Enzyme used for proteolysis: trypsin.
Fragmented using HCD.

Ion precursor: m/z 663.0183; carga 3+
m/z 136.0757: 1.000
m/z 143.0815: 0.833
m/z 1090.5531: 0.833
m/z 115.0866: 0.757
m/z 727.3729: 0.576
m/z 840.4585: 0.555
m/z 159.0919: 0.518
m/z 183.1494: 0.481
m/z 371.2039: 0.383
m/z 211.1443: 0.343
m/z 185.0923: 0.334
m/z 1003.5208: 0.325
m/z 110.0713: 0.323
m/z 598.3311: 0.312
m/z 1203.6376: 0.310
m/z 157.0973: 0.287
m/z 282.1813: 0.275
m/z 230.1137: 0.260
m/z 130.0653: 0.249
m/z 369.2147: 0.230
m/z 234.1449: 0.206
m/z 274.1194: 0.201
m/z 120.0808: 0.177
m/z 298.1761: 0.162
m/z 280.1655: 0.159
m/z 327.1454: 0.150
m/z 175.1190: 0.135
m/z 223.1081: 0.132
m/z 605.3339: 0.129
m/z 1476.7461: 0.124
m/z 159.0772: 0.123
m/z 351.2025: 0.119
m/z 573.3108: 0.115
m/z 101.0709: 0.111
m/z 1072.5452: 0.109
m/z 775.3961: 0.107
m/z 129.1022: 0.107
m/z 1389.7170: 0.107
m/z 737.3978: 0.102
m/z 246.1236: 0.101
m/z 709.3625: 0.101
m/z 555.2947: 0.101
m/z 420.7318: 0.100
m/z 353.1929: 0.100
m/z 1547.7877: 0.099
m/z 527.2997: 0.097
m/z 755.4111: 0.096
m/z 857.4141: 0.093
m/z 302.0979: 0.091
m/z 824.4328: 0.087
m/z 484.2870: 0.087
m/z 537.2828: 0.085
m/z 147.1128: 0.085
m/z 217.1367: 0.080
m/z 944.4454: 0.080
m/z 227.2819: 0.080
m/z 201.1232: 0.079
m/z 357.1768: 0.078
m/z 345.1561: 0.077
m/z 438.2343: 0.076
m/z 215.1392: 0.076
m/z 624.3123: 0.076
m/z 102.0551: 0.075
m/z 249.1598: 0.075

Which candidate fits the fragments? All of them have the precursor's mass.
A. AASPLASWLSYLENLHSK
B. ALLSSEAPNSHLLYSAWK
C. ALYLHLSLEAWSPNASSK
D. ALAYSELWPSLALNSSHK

A

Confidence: 99%
Peak labels: 102.06 -> Imm-E, 110.07 -> Imm-H, 115.09 -> a2+, 129.10 -> y1-H2O+, 136.08 -> Imm-Y, 143.08 -> b2+, 147.11 -> y1+, 157.10 -> SP-CO internal, 159.08 -> AS internal, 159.09 -> Imm-W, 183.15 -> PL-CO internal, 185.09 -> SP internal, 201.12 -> LS internal, 211.14 -> PL internal, 230.11 -> b3+, 234.14 -> y2+, 246.12 -> SW-CO internal, 274.12 -> SW internal, 280.17 -> SPL-H2O internal, 282.18 -> PLA internal, 298.18 -> SPL internal, 327.15 -> ASW-H2O internal, 345.16 -> ASW internal, 353.19 -> y3-H2O+, 357.18 -> LEN internal, 369.21 -> ASPL internal, 371.20 -> y3+, 420.73 -> y7++, 484.29 -> y4+, 555.29 -> PLASW internal, 709.36 -> y6-H2O+, 727.37 -> y6+, 840.46 -> y7+, 1003.52 -> y8+, 1072.55 -> y9-H2O+, 1090.55 -> y9+, 1203.64 -> y10+, 1389.72 -> b13+, 1476.75 -> y12+, 1547.79 -> y13+